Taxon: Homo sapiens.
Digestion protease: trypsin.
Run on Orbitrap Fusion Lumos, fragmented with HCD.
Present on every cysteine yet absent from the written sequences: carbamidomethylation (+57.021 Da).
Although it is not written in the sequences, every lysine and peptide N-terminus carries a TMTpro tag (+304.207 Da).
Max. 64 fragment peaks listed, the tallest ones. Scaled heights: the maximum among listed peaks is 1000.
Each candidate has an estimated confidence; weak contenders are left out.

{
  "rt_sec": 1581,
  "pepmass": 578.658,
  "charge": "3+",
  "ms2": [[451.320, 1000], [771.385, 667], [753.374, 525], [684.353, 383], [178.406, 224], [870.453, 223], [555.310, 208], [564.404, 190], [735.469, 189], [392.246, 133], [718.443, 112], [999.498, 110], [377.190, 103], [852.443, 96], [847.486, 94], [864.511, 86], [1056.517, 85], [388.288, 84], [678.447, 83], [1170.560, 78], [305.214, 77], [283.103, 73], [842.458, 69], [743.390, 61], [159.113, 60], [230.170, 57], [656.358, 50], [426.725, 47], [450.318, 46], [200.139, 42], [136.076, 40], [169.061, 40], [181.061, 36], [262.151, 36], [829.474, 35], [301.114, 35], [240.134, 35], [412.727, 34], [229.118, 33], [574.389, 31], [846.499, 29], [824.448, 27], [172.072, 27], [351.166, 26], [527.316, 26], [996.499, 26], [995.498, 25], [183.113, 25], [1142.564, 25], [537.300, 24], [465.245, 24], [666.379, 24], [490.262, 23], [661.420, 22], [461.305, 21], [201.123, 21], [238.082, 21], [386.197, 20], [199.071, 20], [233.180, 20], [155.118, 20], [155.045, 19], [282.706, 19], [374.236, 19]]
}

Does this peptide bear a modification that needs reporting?
Nope.

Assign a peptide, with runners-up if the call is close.
SYESVEGNIK
Probability: 0.99

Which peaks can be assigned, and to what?
* 136.076 = imm(Y)
* 172.072 = int GN
* 201.123 = int VE-CO
* 229.118 = int VE
* 282.706 = y2(2+)
* 283.103 = int EGN-H2O
* 301.114 = int EGN
* 305.214 = intact tag
* 392.246 = b1
* 451.320 = y1
* 527.316 = a2
* 537.300 = b2-H2O
* 555.310 = b2
* 564.404 = y2
* 656.358 = a3
* 661.420 = y3-NH3
* 678.447 = y3
* 684.353 = b3
* 718.443 = y4-NH3
* 735.469 = y4
* 743.390 = a4
* 753.374 = b4-H2O
* 771.385 = b4
* 842.458 = a5
* 846.499 = y5-H2O
* 847.486 = y5-NH3
* 852.443 = b5-H2O
* 864.511 = y5
* 870.453 = b5
* 999.498 = b6
* 1056.517 = b7
* 1142.564 = a8
* 1170.560 = b8

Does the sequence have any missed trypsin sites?
No missed sites.